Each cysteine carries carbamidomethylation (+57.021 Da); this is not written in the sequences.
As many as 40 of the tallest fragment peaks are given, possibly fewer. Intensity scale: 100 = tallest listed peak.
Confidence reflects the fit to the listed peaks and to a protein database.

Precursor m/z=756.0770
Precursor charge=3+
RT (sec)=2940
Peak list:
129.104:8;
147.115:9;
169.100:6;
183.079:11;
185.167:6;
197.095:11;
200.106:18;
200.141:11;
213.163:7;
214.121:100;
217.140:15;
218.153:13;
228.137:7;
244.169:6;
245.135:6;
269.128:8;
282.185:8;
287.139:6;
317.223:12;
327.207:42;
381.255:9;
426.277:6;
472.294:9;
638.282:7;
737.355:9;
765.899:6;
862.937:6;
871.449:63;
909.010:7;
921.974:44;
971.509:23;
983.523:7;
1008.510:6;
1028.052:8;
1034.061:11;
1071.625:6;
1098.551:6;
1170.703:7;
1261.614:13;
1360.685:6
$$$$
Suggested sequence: AQSYSFNNAIVATGSRPIEIK, 90%
Molecular formula: C100H160N28O32 | Monoisotopic mass: 2265.1753 Da | Share of listed intensity explained: 16% | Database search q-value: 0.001 | From protein: Dihydrolipoyl dehydrogenase (lpdA, A0AAW9K3A7) | Organism: Carnobacterium maltaromaticum | Cleavage: one end was not made by the enzyme | Order taken from the database: A1-Q2, S5-I10, A12-I20
What each peak is: {"b2": 200.106, "y19²⁺": 1034.061, "b2-NH3": 183.079, "y1": 147.115, "b3-H2O": 269.128, "y1-H2O": 129.104, "y17²⁺": 909.010, "y11": 1170.703, "b3": 287.139, "y10": 1071.625}

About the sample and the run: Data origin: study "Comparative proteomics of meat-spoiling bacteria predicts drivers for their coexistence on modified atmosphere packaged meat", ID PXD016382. Experimental condition: material: bacterial cells; medium: meat simulation medium; time: exponential growth phase. The peptides result from digestion with trypsin. Fragment spectra were generated by HCD and measured on Q Exactive HF-X.